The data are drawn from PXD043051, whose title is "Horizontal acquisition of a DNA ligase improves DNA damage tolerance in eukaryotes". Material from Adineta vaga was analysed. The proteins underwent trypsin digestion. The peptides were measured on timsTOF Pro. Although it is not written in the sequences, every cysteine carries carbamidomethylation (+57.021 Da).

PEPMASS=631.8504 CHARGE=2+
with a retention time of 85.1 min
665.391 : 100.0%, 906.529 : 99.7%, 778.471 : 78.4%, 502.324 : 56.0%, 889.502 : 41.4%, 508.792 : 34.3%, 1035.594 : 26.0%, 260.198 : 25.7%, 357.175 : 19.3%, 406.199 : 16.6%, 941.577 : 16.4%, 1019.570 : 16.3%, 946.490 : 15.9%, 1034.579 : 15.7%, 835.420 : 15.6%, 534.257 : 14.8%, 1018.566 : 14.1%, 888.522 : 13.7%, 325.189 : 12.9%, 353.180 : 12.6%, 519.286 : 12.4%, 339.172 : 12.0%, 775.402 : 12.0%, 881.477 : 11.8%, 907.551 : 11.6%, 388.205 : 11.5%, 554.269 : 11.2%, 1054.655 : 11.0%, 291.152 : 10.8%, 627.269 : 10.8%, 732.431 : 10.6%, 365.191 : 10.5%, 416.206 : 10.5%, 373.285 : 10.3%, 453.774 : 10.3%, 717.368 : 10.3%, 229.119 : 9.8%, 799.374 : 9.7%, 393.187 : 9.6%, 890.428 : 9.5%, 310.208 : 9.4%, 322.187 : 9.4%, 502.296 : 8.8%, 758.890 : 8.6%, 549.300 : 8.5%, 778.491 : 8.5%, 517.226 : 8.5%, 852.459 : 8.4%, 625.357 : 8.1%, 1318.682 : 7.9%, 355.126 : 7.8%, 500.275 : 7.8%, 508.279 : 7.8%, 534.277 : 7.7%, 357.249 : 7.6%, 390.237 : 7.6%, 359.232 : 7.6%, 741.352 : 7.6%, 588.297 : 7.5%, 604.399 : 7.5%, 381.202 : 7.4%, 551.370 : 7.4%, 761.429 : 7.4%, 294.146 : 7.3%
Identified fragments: y2 (260.198) | y3 (373.285) | y4 (502.324) | y5 (665.391) | y6 (778.471) | y7 (906.529) | y7²⁺ (453.774) | y8 (1034.579) | b2 (229.119) | b3 (357.175) | b7 (890.428) | y6-NH3 (761.429) | y7-H2O (888.522) | y7-NH3 (889.502) | y8-H2O²⁺ (508.792) | b3-H2O (339.172) | int IYE (406.199) | int IYEL (519.286) | int QIYE (534.257)
ID: DLQQIYELLK
Confidence in the match: 65%
Alternatives: DLQQLYELLK (confidence 30%)
The sequence fits with Ile and with Leu.
Neutral mass: 1261.686 Da